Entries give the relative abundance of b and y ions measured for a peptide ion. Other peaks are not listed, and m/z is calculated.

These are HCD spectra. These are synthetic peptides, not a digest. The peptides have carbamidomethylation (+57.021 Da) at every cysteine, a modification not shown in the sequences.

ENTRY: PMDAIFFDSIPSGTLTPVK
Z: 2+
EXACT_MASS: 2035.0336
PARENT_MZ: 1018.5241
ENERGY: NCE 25
  147.113	41 [y1+]
  229.101	73 [b2+]
  246.181	9 [y2+]
  343.234	305 [y3+]
  344.127	270 [b3+]
  415.165	625 [b4+]
  444.282	97 [y4+]
  528.249	579 [b5+]
  557.366	26 [y5+]
  658.413	18 [y6+]
  675.317	269 [b6+]
  715.435	29 [y7+]
  802.467	34 [y8+]
  822.385	133 [b7+]
  899.520	1000 [y9+]
  937.412	145 [b8+]
  1012.604	94 [y10+]
  1024.444	70 [b9+]
  1099.636	186 [y11+]
  1137.529	124 [b10+]
  1214.663	283 [y12+]
  1361.731	318 [y13+]
  1508.800	469 [y14+]
  1621.884	50 [y15+]
  1692.921	15 [y16+]
  1693.814	42 [b16+]
  1807.948	18 [y17+]

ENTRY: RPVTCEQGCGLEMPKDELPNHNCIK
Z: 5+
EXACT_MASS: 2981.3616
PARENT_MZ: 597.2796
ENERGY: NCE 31
  147.113	662 [y1+]
  254.161	404 [b2+]
  260.197	121 [y2+]
  353.230	639 [b3+]
  372.179	338 [b6++]
  420.228	171 [y3+]
  441.716	623 [y7++]
  454.277	817 [b4+]
  464.719	188 [b8++]
  498.258	958 [y8++]
  532.594	179 [y13+++]
  534.270	193 [y4+]
  613.303	195 [y15+++]
  614.308	1000 [b5+]
  632.310	800 [y16+++]
  685.653	547 [y17+++]
  704.661	344 [y18+++]
  732.867	976 [y12++]
  743.350	925 [b6+]
  785.372	355 [y6+]
  798.387	361 [y13++]
  862.908	312 [y14++]
  872.402	248 [b15++]
  882.425	642 [y7+]
  947.961	486 [y16++]
  995.509	196 [y8+]

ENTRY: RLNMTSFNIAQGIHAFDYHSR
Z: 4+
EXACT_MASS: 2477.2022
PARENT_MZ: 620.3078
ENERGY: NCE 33
  175.119	130 [y1+]
  262.151	64 [y2+]
  270.192	24 [b2+]
  281.640	56 [y4++]
  308.665	23 [b5++]
  384.235	254 [b3+]
  399.210	69 [y3+]
  482.737	32 [b8++]
  515.276	244 [b4+]
  516.736	350 [y8++]
  539.279	95 [b9++]
  552.288	39 [b15+++]
  562.273	253 [y4+]
  573.278	36 [y9++]
  601.789	213 [y10++]
  616.324	197 [b5+]
  665.818	163 [y11++]
  677.300	89 [y5+]
  701.337	1000 [y12++]
  703.356	541 [b6+]
  757.879	208 [y13++]
  814.900	219 [y14++]
  824.369	217 [y6+]
  850.424	281 [b7+]
  888.434	41 [y15++]
  895.406	306 [y7+]
  964.467	456 [b8+]
  1032.465	248 [y8+]
  1202.570	100 [y10+]

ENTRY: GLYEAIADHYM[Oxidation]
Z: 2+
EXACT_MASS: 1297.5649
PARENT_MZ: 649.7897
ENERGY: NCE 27
  166.053	69 [y1+]
  171.113	122 [b2+]
  326.623	3 [y5++]
  329.117	105 [y2+]
  334.176	284 [b3+]
  383.165	6 [y6++]
  418.684	10 [y7++]
  463.219	139 [b4+]
  466.175	168 [y3+]
  483.205	10 [y8++]
  534.256	228 [b5+]
  564.737	184 [y9++]
  581.202	297 [y4+]
  621.279	4 [y10++]
  647.340	74 [b6+]
  652.240	872 [y5+]
  718.377	21 [b7+]
  765.324	706 [y6+]
  833.404	6 [b8+]
  836.361	1000 [y7+]
  965.403	559 [y8+]
  970.463	30 [b9+]
  1128.467	238 [y9+]
  1133.526	28 [b10+]

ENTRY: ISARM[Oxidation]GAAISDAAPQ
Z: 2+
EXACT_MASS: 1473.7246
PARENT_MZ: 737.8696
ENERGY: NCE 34
  147.076	162 [y1+]
  201.123	4 [b2+]
  244.129	1000 [y2+]
  272.160	1 [b3+]
  315.166	35 [y3+]
  352.181	2 [b7++]
  386.203	1 [y4+]
  387.700	14 [b8++]
  428.262	8 [b4+]
  444.242	9 [b9++]
  487.758	4 [b10++]
  545.271	23 [b11++]
  575.297	3 [b5+]
  580.790	6 [b12++]
  632.318	1 [b6+]
  701.346	1 [y7+]
  703.356	10 [b7+]
  774.393	38 [b8+]
  843.421	2 [y9+]
  887.477	15 [b9+]
  974.509	3 [b10+]
  1047.478	6 [y11+]
  1089.536	39 [b11+]
  1160.573	26 [b12+]
  1231.610	107 [b13+]

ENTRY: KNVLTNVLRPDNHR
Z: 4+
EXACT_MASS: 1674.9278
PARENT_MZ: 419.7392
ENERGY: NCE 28
  156.593	26 [y2++]
  175.119	114 [y1+]
  213.614	104 [y3++]
  243.145	34 [b2+]
  278.676	19 [b5++]
  303.167	20 [y7+++]
  312.178	37 [y2+]
  319.654	16 [y5++]
  336.190	55 [y8+++]
  342.214	295 [b3+]
  374.204	8 [y9+++]
  397.704	119 [y6++]
  407.886	15 [y10+++]
  426.221	91 [y3+]
  454.246	1000 [y7++]
  455.298	240 [b4+]
  503.781	513 [y8++]
  556.345	67 [b5+]
  560.802	689 [y9++]
  611.326	330 [y10++]
  625.864	42 [b11++]
  638.300	59 [y5+]
  667.868	112 [y11++]
  670.388	111 [b6+]
  682.886	7 [b12++]
  769.457	19 [b7+]

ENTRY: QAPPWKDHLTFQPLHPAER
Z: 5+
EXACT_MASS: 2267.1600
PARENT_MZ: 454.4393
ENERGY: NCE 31
  175.119	164 [y1+]
  200.103	12 [b2+]
  236.629	219 [y4++]
  273.821	11 [y7+++]
  304.162	18 [y2+]
  305.159	233 [y5++]
  361.701	15 [y6++]
  375.199	108 [y3+]
  410.227	268 [y7++]
  441.228	11 [b11+++]
  472.251	1000 [y4+]
  474.257	66 [y8++]
  547.791	41 [y9++]
  563.634	16 [y14+++]
  580.288	13 [b5+]
  598.315	40 [y10++]
  609.310	218 [y5+]
  625.660	16 [y15+++]
  654.857	13 [y11++]
  658.011	36 [y16+++]
  661.338	39 [b11++]
  722.394	72 [y6+]
  723.386	30 [y12++]
  819.447	268 [y7+]
  947.506	15 [y8+]

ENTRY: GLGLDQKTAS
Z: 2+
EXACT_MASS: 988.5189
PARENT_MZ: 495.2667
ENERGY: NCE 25
  106.050	192 [y1+]
  171.113	500 [b2+]
  177.087	127 [y2+]
  228.134	421 [b3+]
  278.135	20 [y3+]
  325.161	38 [y6++]
  341.218	110 [b4+]
  381.703	68 [y7++]
  406.230	131 [y4+]
  407.227	73 [b8++]
  410.214	162 [y8++]
  442.745	59 [b9++]
  456.245	45 [b5+]
  466.756	49 [y9++]
  534.288	219 [y5+]
  584.304	21 [b6+]
  649.315	817 [y6+]
  712.399	51 [b7+]
  762.399	135 [y7+]
  813.446	199 [b8+]
  819.421	1000 [y8+]
  884.484	198 [b9+]

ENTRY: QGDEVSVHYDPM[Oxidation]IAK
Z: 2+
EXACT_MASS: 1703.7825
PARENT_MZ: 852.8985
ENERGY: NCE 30
  147.113	159 [y1+]
  186.087	27 [b2+]
  218.150	247 [y2+]
  301.114	79 [b3+]
  331.234	118 [y3+]
  430.157	165 [b4+]
  495.739	83 [y8++]
  529.225	77 [b5+]
  545.273	24 [y9++]
  575.322	1000 [y5+]
  588.790	71 [y10++]
  616.257	28 [b6+]
  638.324	31 [y11++]
  687.785	66 [b12++]
  690.349	127 [y6+]
  702.845	67 [y12++]
  715.326	20 [b7+]
  788.869	26 [y14++]
  853.412	792 [y7+]
  990.471	332 [y8+]
  1015.448	31 [b9+]
  1089.540	75 [y9+]
  1130.475	161 [b10+]
  1176.572	240 [y10+]
  1275.640	33 [y11+]
  1374.563	27 [b12+]

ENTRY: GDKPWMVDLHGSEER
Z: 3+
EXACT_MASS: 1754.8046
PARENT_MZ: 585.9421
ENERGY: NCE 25
  173.056	4 [b2+]
  175.119	25 [y1+]
  301.151	24 [b3+]
  304.162	89 [y2+]
  357.662	133 [y6++]
  358.165	25 [b6++]
  398.203	20 [b4+]
  414.204	369 [y7++]
  433.204	6 [y3+]
  465.213	5 [b8++]
  471.717	27 [y8++]
  520.236	22 [y4+]
  521.252	35 [y9++]
  521.755	14 [b9++]
  577.258	227 [y5+]
  584.283	11 [b5+]
  586.772	66 [y10++]
  590.284	89 [b10++]
  618.795	17 [b11++]
  662.311	9 [b12++]
  679.812	100 [y11++]
  714.317	75 [y6+]
  715.323	36 [b6+]
  726.832	60 [b13++]
  728.338	1000 [y12++]
  791.354	20 [b14++]
  792.385	19 [y13++]
  814.392	15 [b7+]
  827.401	23 [y7+]
  929.419	141 [b8+]
  942.428	35 [y8+]
  1041.496	31 [y9+]
  1042.503	45 [b9+]
  1172.536	36 [y10+]
  1358.616	3 [y11+]

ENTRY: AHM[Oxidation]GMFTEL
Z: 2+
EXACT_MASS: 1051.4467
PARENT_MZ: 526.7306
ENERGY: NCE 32
  132.102	1000 [y1+]
  209.103	265 [b2+]
  261.145	104 [y2+]
  356.139	166 [b3+]
  362.192	66 [y3+]
  396.662	85 [b7++]
  413.160	153 [b4+]
  544.201	535 [b5+]
  691.269	439 [b6+]
  792.317	221 [b7+]
  921.359	218 [b8+]

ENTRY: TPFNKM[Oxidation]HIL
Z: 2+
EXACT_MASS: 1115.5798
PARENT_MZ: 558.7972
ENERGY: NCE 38
  132.102	241 [y1+]
  199.108	1000 [b2+]
  245.186	631 [y2+]
  346.176	291 [b3+]
  382.245	715 [y3+]
  436.708	246 [b7++]
  459.747	152 [y7++]
  460.219	176 [b4+]
  508.273	504 [y8++]
  529.280	311 [y4+]
  588.314	203 [b5+]
  657.375	280 [y5+]
  735.349	126 [b6+]
  872.408	342 [b7+]
  918.487	483 [y7+]